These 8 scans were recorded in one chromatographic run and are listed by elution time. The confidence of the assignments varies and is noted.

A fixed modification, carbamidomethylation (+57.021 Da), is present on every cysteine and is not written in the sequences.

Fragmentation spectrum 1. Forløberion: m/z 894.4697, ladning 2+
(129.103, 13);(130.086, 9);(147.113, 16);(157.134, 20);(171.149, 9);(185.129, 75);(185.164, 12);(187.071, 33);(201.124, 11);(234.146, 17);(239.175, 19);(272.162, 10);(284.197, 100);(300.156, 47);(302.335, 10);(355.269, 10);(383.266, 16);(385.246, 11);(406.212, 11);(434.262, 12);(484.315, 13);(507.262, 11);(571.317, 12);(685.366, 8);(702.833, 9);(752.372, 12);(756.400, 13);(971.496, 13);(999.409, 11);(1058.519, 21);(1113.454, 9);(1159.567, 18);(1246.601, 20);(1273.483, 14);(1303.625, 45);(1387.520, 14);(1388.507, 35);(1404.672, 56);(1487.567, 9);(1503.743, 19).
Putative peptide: ALVVTGSTSSQANHSLSK isolated at M+1, very high
Modified residues: none | Explained intensity: 68% | Backbone bonds with an ion: 14 of 17 | Order taken from the database: A1-L2, S10-Q11, S15-L16
Interpreted peaks:
(129.103, 13) [y1-H2O];(130.086, 9) [y1-NH3];(147.113, 16) [y1];(157.134, 20) [a2];(171.149, 9) [?];(185.129, 75) [b2];(185.164, 12) [?];(187.071, 33) [?];(201.124, 11) [internal-VT];(234.146, 17) [y2];(239.175, 19) [?];(272.162, 10) [?];(284.197, 100) [b3];(300.156, 47) [?];(302.335, 10) [?];(355.269, 10) [a4];(383.266, 16) [b4];(385.246, 11) [?];(406.212, 11) [?];(434.262, 12) [y4];(484.315, 13) [b5];(507.262, 11) [?];(571.317, 12) [y5];(685.366, 8) [y6];(702.833, 9) [y14++];(752.372, 12) [y15++];(756.400, 13) [y7];(971.496, 13) [y9];(999.409, 11) [?];(1058.519, 21) [y10];(1113.454, 9) [?];(1159.567, 18) [y11];(1246.601, 20) [y12];(1273.483, 14) [?];(1303.625, 45) [y13];(1387.520, 14) [?];(1388.507, 35) [?];(1404.672, 56) [y14];(1487.567, 9) [?];(1503.743, 19) [y15].

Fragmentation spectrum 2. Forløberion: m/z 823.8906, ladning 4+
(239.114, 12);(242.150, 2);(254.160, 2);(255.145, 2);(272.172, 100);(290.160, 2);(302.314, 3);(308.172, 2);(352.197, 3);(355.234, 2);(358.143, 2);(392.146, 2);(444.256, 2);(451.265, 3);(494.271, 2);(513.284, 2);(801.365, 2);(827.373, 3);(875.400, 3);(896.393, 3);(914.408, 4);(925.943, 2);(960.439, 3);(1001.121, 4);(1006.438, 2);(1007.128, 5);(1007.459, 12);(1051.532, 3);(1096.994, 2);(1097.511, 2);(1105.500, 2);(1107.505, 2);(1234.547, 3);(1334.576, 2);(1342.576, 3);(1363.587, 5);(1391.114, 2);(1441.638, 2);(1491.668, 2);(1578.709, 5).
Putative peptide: HTIVCTDSPMEAVSKEEVMCTTQLRDPR isolated at M+2, moderate; or HTIVCTDSPMEAVSKEEVMCTTQ[Deamidated]LRDPR isolated at M+1, very low
The extra dalton could be deamidation or an isotope peak.
Interpreted peaks for the first candidate:
(239.114, 12) [b2];(242.150, 2) [internal-QL];(254.160, 2) [y2-H2O];(255.145, 2) [y2-NH3];(272.172, 100) [y2];(290.160, 2) [?];(302.314, 3) [?];(308.172, 2) [?];(352.197, 3) [b3];(355.234, 2) [?];(358.143, 2) [internal-PME];(392.146, 2) [?];(444.256, 2) [?];(451.265, 3) [b4];(494.271, 2) [?];(513.284, 2) [?];(801.365, 2) [?];(827.373, 3) [b7];(875.400, 3) [?];(896.393, 3) [b8-H2O];(914.408, 4) [b8];(925.943, 2) [?];(960.439, 3) [?];(1001.121, 4) [?];(1006.438, 2) [?];(1007.128, 5) [b26+++];(1007.459, 12) [b18++];(1051.532, 3) [?];(1096.994, 2) [?];(1097.511, 2) [precursor+++];(1105.500, 2) [?];(1107.505, 2) [?];(1234.547, 3) [?];(1334.576, 2) [?];(1342.576, 3) [b12];(1363.587, 5) [?];(1391.114, 2) [?];(1441.638, 2) [b13];(1491.668, 2) [?];(1578.709, 5) [?].

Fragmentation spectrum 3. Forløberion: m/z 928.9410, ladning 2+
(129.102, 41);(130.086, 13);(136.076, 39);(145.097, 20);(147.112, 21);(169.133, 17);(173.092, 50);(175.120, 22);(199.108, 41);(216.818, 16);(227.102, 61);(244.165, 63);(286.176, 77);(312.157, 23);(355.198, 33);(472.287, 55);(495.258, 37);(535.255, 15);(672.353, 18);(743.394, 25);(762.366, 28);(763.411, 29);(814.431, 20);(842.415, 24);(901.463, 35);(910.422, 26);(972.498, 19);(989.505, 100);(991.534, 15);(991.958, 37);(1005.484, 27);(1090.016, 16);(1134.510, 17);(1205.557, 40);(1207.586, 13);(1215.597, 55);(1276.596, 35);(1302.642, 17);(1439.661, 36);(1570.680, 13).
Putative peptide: TALMYAAEYGHLECVK isolated at M+1, very high
Modified residues: only the fixed ones | Explained intensity: 36% | Backbone bonds with an ion: 10 of 15 | Order taken from the database: T1-A2, G10-L12, E13-V15
Interpreted peaks:
(129.102, 41) [y1-H2O];(130.086, 13) [y1-NH3];(136.076, 39) [immonium Y];(145.097, 20) [a2];(147.112, 21) [y1];(169.133, 17) [?];(173.092, 50) [b2];(175.120, 22) [?];(199.108, 41) [?];(216.818, 16) [?];(227.102, 61) [?];(244.165, 63) [?];(286.176, 77) [b3];(312.157, 23) [?];(355.198, 33) [?];(472.287, 55) [?];(495.258, 37) [?];(535.255, 15) [y4];(672.353, 18) [?];(743.394, 25) [?];(762.366, 28) [?];(763.411, 29) [?];(814.431, 20) [?];(842.415, 24) [y7];(901.463, 35) [?];(910.422, 26) [?];(972.498, 19) [?];(989.505, 100) [?];(991.534, 15) [?];(991.958, 37) [?];(1005.484, 27) [y8];(1090.016, 16) [?];(1134.510, 17) [y9];(1205.557, 40) [y10];(1207.586, 13) [?];(1215.597, 55) [?];(1276.596, 35) [y11];(1302.642, 17) [?];(1439.661, 36) [y12];(1570.680, 13) [y13].

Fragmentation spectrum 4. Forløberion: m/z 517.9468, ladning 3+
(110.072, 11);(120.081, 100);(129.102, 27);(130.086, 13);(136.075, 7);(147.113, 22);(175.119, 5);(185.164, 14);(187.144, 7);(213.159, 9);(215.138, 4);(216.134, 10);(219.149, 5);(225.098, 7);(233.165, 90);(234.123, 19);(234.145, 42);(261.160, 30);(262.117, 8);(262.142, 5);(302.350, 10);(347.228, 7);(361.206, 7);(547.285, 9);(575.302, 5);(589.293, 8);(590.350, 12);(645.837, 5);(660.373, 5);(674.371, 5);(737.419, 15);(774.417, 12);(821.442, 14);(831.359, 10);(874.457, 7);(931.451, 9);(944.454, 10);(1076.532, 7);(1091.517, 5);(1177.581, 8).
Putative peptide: IFITDSHFTAAISK isolated at M+1, very high
Modified residues: none | Explained intensity: 70% | Backbone bonds with an ion: 8 of 13 | Order taken from the database: I1-F2, D5-H7, T9-A11
Interpreted peaks:
(110.072, 11) [immonium H];(120.081, 100) [immonium F];(129.102, 27) [y1-H2O];(130.086, 13) [y1-NH3];(136.075, 7) [?];(147.113, 22) [y1];(175.119, 5) [?];(185.164, 14) [?];(187.144, 7) [internal-IT-CO];(213.159, 9) [?];(215.138, 4) [internal-IT];(216.134, 10) [y2-H2O];(219.149, 5) [?];(225.098, 7) [internal-SH];(233.165, 90) [a2];(234.123, 19) [?];(234.145, 42) [y2];(261.160, 30) [b2];(262.117, 8) [?];(262.142, 5) [?];(302.350, 10) [?];(347.228, 7) [y3];(361.206, 7) [?];(547.285, 9) [?];(575.302, 5) [?];(589.293, 8) [y11++];(590.350, 12) [y6];(645.837, 5) [y12++];(660.373, 5) [?];(674.371, 5) [?];(737.419, 15) [y7];(774.417, 12) [?];(821.442, 14) [?];(831.359, 10) [?];(874.457, 7) [?];(931.451, 9) [?];(944.454, 10) [?];(1076.532, 7) [y10];(1091.517, 5) [?];(1177.581, 8) [y11].

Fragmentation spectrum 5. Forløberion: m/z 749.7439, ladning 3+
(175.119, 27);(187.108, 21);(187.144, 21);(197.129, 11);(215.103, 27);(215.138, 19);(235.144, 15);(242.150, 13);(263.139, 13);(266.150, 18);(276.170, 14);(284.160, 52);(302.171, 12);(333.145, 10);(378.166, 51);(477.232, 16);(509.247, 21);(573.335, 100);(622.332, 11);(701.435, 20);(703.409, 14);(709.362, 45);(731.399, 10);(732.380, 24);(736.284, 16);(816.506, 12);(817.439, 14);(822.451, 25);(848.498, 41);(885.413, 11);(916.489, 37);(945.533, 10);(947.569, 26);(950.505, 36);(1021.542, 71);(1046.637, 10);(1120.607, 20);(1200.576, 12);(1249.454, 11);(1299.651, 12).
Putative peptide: ITSLPTHESSFVVFKPSLTR isolated at M+1, very high
Modified residues: none | Explained intensity: 44% | Backbone bonds with an ion: 11 of 19 | Order taken from the database: I1-T2, P5-T6, H7-F11, P16-L18
Interpreted peaks:
(175.119, 27) [y1];(187.108, 21) [?];(187.144, 21) [a2];(197.129, 11) [b2-H2O];(215.103, 27) [?];(215.138, 19) [b2];(235.144, 15) [?];(242.150, 13) [?];(263.139, 13) [?];(266.150, 18) [?];(276.170, 14) [y2];(284.160, 52) [b3-H2O];(302.171, 12) [b3];(333.145, 10) [?];(378.166, 51) [?];(477.232, 16) [?];(509.247, 21) [?];(573.335, 100) [y5];(622.332, 11) [?];(701.435, 20) [y6];(703.409, 14) [?];(709.362, 45) [?];(731.399, 10) [?];(732.380, 24) [?];(736.284, 16) [?];(816.506, 12) [?];(817.439, 14) [y14++];(822.451, 25) [?];(848.498, 41) [y7];(885.413, 11) [?];(916.489, 37) [y16++];(945.533, 10) [?];(947.569, 26) [y8];(950.505, 36) [?];(1021.542, 71) [?];(1046.637, 10) [y9];(1120.607, 20) [?];(1200.576, 12) [?];(1249.454, 11) [?];(1299.651, 12) [b12].

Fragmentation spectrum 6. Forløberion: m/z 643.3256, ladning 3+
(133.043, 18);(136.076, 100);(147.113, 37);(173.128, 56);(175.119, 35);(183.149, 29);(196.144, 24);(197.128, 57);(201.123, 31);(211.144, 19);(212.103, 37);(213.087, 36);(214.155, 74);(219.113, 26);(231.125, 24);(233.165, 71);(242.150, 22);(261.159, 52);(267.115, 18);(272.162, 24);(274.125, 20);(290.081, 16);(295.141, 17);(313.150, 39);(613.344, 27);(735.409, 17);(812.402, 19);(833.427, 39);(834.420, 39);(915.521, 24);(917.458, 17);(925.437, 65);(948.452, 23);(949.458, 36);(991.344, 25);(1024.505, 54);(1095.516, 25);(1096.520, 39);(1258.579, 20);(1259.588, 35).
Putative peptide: QLPNTLYFDGYSTHLR isolated at M+3, high
Modified residues: none | Explained intensity: 38% | Backbone bonds with an ion: 7 of 15 | Order taken from the database: Q1-L2, P3-L6, G10-Y11, S12-L15
Interpreted peaks:
(133.043, 18) [?];(136.076, 100) [immonium Y];(147.113, 37) [?];(173.128, 56) [?];(175.119, 35) [y1];(183.149, 29) [?];(196.144, 24) [?];(197.128, 57) [?];(201.123, 31) [?];(211.144, 19) [?];(212.103, 37) [?];(213.087, 36) [?];(214.155, 74) [a2];(219.113, 26) [?];(231.125, 24) [?];(233.165, 71) [?];(242.150, 22) [b2];(261.159, 52) [?];(267.115, 18) [?];(272.162, 24) [?];(274.125, 20) [?];(290.081, 16) [?];(295.141, 17) [internal-PNT-H2O];(313.150, 39) [internal-PNT];(613.344, 27) [y5];(735.409, 17) [?];(812.402, 19) [?];(833.427, 39) [y7];(834.420, 39) [?];(915.521, 24) [?];(917.458, 17) [?];(925.437, 65) [?];(948.452, 23) [y8];(949.458, 36) [y8 iso1];(991.344, 25) [?];(1024.505, 54) [?];(1095.516, 25) [y9];(1096.520, 39) [y9 iso1];(1258.579, 20) [y10];(1259.588, 35) [y10 iso1].

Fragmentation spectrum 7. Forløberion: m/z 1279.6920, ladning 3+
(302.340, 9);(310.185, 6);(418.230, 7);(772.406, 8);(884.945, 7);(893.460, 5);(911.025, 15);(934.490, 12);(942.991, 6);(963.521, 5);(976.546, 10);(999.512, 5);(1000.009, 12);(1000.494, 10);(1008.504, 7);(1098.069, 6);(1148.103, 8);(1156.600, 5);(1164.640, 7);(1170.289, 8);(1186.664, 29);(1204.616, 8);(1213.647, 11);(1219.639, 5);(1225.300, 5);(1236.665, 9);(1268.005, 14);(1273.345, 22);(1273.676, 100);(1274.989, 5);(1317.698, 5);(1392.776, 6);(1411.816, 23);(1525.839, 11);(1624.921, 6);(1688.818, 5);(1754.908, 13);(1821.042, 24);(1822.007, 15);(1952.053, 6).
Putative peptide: QAKPEEIQQAIQHQGVVMPVVNPKPVITTGSIAEAK isolated at M+1, moderate
Interpreted peaks:
(302.340, 9) [?];(310.185, 6) [b3-H2O];(418.230, 7) [y4];(772.406, 8) [?];(884.945, 7) [b16-NH3++];(893.460, 5) [b16++];(911.025, 15) [y18++];(934.490, 12) [b17-NH3++];(942.991, 6) [b17++];(963.521, 5) [?];(976.546, 10) [y19++];(999.512, 5) [b18-H2O++];(1000.009, 12) [b18-NH3++];(1000.494, 10) [?];(1008.504, 7) [b18++];(1098.069, 6) [b20-NH3++];(1148.103, 8) [?];(1156.600, 5) [?];(1164.640, 7) [?];(1170.289, 8) [y33+++];(1186.664, 29) [y12];(1204.616, 8) [b22-NH3++];(1213.647, 11) [?];(1219.639, 5) [b11-NH3];(1225.300, 5) [?];(1236.665, 9) [b11];(1268.005, 14) [?];(1273.345, 22) [precursor-H2O+++];(1273.676, 100) [precursor-NH3+++];(1274.989, 5) [?];(1317.698, 5) [?];(1392.776, 6) [y27++];(1411.816, 23) [y14];(1525.839, 11) [y15];(1624.921, 6) [y16];(1688.818, 5) [?];(1754.908, 13) [?];(1821.042, 24) [y18];(1822.007, 15) [?];(1952.053, 6) [y19].

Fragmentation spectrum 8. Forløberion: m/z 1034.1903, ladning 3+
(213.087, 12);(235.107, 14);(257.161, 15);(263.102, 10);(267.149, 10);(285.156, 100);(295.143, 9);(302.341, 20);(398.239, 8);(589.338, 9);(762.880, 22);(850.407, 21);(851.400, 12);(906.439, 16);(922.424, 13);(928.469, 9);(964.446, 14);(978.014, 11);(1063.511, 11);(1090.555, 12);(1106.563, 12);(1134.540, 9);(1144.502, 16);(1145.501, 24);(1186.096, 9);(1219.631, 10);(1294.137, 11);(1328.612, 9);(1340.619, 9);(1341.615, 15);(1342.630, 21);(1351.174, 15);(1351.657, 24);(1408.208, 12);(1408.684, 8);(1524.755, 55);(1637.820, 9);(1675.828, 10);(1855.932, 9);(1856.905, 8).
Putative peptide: NGLINSETESVVAFLPVGHAVNPEYGQTR isolated at M+2, moderate; or NGLIN[Deamidated]SETESVVAFLPVGHAVNPEYGQTR isolated at M+1, very low
The extra dalton could be deamidation or an isotope peak.
Interpreted peaks for the first candidate:
(213.087, 12) [?];(235.107, 14) [?];(257.161, 15) [a3];(263.102, 10) [?];(267.149, 10) [b3-H2O];(285.156, 100) [b3];(295.143, 9) [?];(302.341, 20) [?];(398.239, 8) [b4];(589.338, 9) [?];(762.880, 22) [y14++];(850.407, 21) [y7];(851.400, 12) [?];(906.439, 16) [?];(922.424, 13) [?];(928.469, 9) [y17++];(964.446, 14) [y8];(978.014, 11) [y18++];(1063.511, 11) [y9];(1090.555, 12) [?];(1106.563, 12) [?];(1134.540, 9) [y10];(1144.502, 16) [?];(1145.501, 24) [?];(1186.096, 9) [y22++];(1219.631, 10) [?];(1294.137, 11) [y24++];(1328.612, 9) [y12];(1340.619, 9) [?];(1341.615, 15) [?];(1342.630, 21) [y25-NH3++];(1351.174, 15) [y25++];(1351.657, 24) [?];(1408.208, 12) [?];(1408.684, 8) [?];(1524.755, 55) [y14];(1637.820, 9) [y15];(1675.828, 10) [?];(1855.932, 9) [y17];(1856.905, 8) [?].

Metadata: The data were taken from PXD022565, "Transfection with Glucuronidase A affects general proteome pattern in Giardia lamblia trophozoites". The material is from Giardia duodenalis assemblage B. The sample: strain: WBC6; material: trophozoites; genotype: wild type (untransfected); medium: modified TYI-S-33. Protease for the digest: trypsin. MS2 spectra: HCD, acquired on Q Exactive HF.